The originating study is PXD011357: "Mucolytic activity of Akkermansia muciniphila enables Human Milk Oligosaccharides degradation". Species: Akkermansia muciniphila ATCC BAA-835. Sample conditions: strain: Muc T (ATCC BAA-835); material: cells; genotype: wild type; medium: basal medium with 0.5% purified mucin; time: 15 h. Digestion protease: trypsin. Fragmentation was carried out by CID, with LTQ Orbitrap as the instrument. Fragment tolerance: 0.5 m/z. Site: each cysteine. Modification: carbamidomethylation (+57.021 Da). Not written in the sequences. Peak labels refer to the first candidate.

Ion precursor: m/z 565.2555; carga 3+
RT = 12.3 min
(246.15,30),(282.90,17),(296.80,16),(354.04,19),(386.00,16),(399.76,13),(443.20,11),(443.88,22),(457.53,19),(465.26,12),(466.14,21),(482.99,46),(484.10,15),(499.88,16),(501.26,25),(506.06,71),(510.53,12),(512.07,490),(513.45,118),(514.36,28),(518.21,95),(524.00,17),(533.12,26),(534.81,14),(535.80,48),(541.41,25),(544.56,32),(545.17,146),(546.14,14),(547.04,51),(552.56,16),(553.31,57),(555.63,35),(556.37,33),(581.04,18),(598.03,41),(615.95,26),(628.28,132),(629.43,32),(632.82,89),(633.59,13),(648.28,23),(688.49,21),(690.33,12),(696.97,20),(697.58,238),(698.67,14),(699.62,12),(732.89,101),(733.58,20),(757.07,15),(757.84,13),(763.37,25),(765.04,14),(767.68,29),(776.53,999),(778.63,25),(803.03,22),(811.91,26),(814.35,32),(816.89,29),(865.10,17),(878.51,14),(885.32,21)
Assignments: 512.07 y(14)-H2O+++; 518.21 y(14)+++; 545.17 b(6); 546.14 b(6) isotope; 632.82 y(11)++; 648.28 y(6); 697.58 y(12)++; 732.89 y(13)++; 763.37 y(7); 776.53 y(14)++; 811.91 y(15)++
Top candidate: AASAEDRDDDDSSVIK, 0.99
Monoisotopic mass: 1692.7439 Da; Matched intensity: 60%; Cleavages seen: 8 of 15; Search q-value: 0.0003; Protein match: Uncharacterized protein (Amuc_0126, B2ULS6); Residues: 752-767; Order not shown by the fragments: R7-D9, D11-K16